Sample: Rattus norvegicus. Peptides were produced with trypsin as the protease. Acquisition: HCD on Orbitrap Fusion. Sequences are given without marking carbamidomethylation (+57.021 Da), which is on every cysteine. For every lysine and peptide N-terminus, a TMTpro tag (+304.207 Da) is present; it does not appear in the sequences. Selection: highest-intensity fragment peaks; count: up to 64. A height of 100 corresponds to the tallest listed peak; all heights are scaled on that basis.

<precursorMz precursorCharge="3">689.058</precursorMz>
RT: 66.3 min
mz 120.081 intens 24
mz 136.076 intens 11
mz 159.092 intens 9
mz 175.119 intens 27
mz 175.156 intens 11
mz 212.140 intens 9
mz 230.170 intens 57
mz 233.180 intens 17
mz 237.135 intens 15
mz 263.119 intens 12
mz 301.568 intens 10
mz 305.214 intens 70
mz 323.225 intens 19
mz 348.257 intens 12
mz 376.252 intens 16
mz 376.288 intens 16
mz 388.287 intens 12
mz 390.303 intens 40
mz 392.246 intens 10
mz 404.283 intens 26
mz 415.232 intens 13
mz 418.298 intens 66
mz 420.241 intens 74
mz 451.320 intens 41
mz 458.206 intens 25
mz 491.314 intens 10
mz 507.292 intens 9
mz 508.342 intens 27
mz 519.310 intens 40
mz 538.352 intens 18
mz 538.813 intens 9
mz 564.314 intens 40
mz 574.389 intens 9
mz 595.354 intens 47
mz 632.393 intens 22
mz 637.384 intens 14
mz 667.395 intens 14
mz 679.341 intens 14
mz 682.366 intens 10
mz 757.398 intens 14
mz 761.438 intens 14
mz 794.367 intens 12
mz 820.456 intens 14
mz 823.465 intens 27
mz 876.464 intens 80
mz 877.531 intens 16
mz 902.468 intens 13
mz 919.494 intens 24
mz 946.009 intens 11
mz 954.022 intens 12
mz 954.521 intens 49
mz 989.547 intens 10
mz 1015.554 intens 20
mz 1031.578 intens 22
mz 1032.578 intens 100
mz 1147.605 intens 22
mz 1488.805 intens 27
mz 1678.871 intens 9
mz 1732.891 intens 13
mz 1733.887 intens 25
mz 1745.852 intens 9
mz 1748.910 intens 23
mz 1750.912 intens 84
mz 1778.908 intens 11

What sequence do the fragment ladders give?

The precursor ion at m/z 689.058 carries charge 3+, so its neutral mass is 2064.152 Da.

In the y series, reading runs from the C-terminus and begins at water plus a proton (19.018):
y1 451.320: +432.302 = K(+304.21)
y2 508.342: +57.022 = G
y3 637.384: +129.042 = E
y4 823.465: +186.081 = W
Difference between MH+ and the last y ion: 1241.69 = a gap that this step does not resolve

b-ion series, N-terminus onward, starting at 1.007 (a proton):
b1 420.241: +419.234 = D with the terminal +304.21
b2 519.310: +99.069 = V
b3 632.393: +113.083 = L/I
b4 761.438: +129.045 = E
b5 876.464: +115.026 = D
b6 989.547: +113.083 = L/I

b 989.547 plus y 823.465 differs from the neutral mass plus two protons by 253.15 = a gap that fits P + R (order open)

Reading, N- to C-terminus: DVLEDL[gap 253.15]WEGK (unresolved stretches are given as masses). L is written for L/I.

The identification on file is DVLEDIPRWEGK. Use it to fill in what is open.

253.15: PR, 253.154 by calculation
The whole peptide comes to 2064.150 Da, against 2064.152 measured.

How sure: 99%
Ion assignments: 876.464 b5, 420.241 b1, 305.214 tag ion, 595.354 y7^2, 451.320 y1, 519.310 b2, 823.465 y4, 508.342 y2, 632.393 b3, 761.438 b4, 637.384 y3, 491.314 a2, 989.547 b6, 392.246 a1, 159.092 immonium W, 538.813 y6^2